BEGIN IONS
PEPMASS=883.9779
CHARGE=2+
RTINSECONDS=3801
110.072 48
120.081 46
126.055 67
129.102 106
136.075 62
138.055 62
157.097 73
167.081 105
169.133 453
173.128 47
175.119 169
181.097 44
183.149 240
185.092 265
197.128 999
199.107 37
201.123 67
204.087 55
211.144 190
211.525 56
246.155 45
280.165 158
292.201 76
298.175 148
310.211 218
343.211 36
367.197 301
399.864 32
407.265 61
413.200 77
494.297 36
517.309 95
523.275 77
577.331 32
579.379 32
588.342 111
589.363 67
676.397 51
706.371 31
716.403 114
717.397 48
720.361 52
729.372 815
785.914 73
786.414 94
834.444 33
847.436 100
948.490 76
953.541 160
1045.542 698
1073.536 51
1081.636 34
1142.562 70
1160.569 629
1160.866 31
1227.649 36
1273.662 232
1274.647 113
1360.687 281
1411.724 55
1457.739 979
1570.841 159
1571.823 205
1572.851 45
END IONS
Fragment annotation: [(175.119, "y1"), (246.155, "y2"), (517.309, "y5"), (588.342, "y6"), (716.403, "y7"), (847.436, "y8"), (948.490, "y9"), (1045.542, "y10"), (523.275, "y10++"), (1160.569, "y11"), (1273.662, "y12"), (1360.687, "y13"), (1457.739, "y14"), (729.372, "y14++"), (785.914, "y15++"), (834.444, "y16++"), (197.128, "b2"), (310.211, "b3"), (407.265, "b4"), (494.297, "b5"), (1142.562, "y11-H2O"), (720.361, "y14-H2O++"), (292.201, "b3-H2O"), (169.133, "a2"), (157.097, "int(PS-CO)"), (167.081, "int(PS-H2O)"), (173.128, "int(SL-CO)"), (181.097, "int(PT-H2O)"), (183.149, "int(PL-CO)"), (185.092, "int(PS)"), (199.107, "int(PT)"), (201.123, "int(SL)"), (211.144, "int(PL)"), (280.165, "int(LPS-H2O)"), (298.175, "int(LPS)"), (413.200, "int(PSLS[+27.9949])"), (717.397, "y7 M+1"), (786.414, "y15++ M+1"), (1274.647, "y12 M+1")]
Candidates, best first:
1) VPLPSLS[+27.9949]PTMQAGTIAR (0.90)
Modifications: formylation on S7
Elemental formula: C77H131N21O24S
Theoretical neutral mass: 1765.9397 Da
Precursor error: +0.9 ppm
Cleavages seen: 14 of 16
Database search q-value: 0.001
Measured neutral mass: 1765.941 Da

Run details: Organisms in this study: Mus musculus and Rattus norvegicus. Protease used: trypsin.